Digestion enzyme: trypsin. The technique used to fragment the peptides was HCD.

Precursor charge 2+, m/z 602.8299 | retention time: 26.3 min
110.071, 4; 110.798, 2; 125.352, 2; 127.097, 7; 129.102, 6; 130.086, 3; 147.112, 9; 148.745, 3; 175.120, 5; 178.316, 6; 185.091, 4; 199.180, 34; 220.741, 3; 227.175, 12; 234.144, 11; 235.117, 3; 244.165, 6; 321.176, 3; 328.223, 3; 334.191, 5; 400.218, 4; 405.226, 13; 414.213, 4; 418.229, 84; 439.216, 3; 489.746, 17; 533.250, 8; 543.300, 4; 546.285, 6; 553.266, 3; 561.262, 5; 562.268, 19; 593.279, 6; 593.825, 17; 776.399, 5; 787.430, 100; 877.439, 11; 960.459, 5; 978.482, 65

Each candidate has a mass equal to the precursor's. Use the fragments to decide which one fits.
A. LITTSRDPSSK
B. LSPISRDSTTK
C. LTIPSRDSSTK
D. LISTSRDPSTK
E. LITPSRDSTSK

A: LITTSRDPSSK. Count the b and y ions that match: 12 for A, 2 for B, 5 for C, 5 for D and 9 for E.

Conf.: almost certain, 99%
Peak assignments: 147.112: y1 +K, 234.144: y2 +S, 321.176: y3 +S, 418.229: y4 +P, 533.250: y5 +D, 877.439: y8 +TSR, 978.482: y9 +T, 489.746: y9++, 546.285: y10++ +I, 227.175: b2 +LI, 328.223: b3 +T, 787.430: b7, 129.102: y1-H2O, 130.086: y1-NH3, 400.218: y4-H2O, 199.180: a2, 593.825: prec-H2O++, 185.091: int(PS)